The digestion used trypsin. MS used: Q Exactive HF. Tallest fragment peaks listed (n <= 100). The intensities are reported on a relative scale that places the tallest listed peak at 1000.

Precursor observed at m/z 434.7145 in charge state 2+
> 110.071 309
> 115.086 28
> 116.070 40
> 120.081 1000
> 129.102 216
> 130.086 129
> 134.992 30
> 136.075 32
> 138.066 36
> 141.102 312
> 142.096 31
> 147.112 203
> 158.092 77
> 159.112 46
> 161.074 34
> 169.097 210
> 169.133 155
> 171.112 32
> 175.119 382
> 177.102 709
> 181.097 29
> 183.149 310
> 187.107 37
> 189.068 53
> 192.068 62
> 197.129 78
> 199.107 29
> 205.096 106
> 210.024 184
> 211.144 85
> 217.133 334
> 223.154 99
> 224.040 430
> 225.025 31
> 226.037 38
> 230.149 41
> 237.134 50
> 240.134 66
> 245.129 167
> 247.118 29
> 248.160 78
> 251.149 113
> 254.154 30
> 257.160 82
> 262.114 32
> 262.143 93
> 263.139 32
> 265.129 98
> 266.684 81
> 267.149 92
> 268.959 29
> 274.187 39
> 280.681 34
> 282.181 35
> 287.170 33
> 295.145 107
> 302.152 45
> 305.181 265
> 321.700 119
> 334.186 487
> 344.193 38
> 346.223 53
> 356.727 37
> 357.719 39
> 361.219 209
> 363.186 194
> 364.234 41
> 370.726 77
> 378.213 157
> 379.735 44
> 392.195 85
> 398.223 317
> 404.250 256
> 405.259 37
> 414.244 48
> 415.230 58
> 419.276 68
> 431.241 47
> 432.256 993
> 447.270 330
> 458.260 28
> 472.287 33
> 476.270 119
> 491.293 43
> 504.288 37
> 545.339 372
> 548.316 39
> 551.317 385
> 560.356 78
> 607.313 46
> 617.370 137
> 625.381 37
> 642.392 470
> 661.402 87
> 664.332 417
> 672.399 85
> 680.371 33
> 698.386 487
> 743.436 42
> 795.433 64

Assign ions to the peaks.
- imm. F, 120.081
- y1-H2O+, 129.102
- y1-NH3+, 130.086
- y1+, 147.112
- a2+, 177.102
- b2+, 205.096
- int. GML, 302.152
- y3+, 363.186
- y4-H2O+, 458.260
- y4+, 476.270
- y5+, 607.313
- y6+, 664.332

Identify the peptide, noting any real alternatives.
#1 GFGMLTDK (prob. 0.99)
Probably mixed in: APFFVGTK, 2+, precursor 433.74. Ions: b2+ 169.097, y2+ 248.160, y3+ 305.181, y4+ 404.250, y5+ 551.317, y6+ 698.386, y7+ 795.433